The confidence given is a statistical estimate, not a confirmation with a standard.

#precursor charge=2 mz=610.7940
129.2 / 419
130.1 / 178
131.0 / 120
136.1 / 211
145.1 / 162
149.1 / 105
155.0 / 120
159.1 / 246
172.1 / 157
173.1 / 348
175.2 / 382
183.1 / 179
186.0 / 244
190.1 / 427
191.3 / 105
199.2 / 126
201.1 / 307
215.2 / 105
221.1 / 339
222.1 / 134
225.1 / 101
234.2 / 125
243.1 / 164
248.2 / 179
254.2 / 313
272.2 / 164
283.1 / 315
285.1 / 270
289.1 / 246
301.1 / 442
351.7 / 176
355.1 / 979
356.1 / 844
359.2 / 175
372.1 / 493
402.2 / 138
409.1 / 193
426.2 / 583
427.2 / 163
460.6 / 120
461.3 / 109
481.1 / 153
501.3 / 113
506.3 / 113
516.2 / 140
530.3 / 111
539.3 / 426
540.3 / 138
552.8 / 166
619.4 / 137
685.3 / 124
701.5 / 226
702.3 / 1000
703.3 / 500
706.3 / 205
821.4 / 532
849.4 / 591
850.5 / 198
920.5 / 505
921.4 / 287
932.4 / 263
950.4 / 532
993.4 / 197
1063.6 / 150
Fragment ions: {"702.3": "y5", "355.1": "b4-NH3", "849.4": "y6", "426.2": "y3", "920.5": "y7", "703.3": "y5+i", "372.1": "b4", "301.1": "b3", "539.3": "y4", "175.2": "y1", "173.1": "b2", "283.1": "b3-H2O", "921.4": "y7+i", "932.4": "b8", "289.1": "y2", "136.1": "immonium Y", "850.5": "y6+i", "351.7": "y5(2+)", "272.2": "y2-NH3", "427.2": "y3+i", "145.1": "a2", "540.3": "y4+i", "155.0": "b2-H2O", "501.3": "b5-H2O"}
Assignment: DGQAFYIHNR
Chance of being right: 99%
Close rivals: none
Formula: C54H77N17O16 | Calculated monoisotopic mass: 1219.5734 Da | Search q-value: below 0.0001 | Protein: Transcription-repair-coupling factor (mfd, A0R3C5) | Organism: Mycolicibacterium smegmatis | Measured neutral mass: 1219.573 Da

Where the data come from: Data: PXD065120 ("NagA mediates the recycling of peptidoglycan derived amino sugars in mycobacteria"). Source species: Mycolicibacterium smegmatis. Sample conditions: material: whole cells; medium: Middlebrook 7H9; time: mid-exponential phase (OD600 0.8); genotype: nagA deletion mutant. The enzyme used for digestion was trypsin. For these measurements the instrument was Orbitrap Fusion. Expect fragment mass errors of up to 0.5 m/z.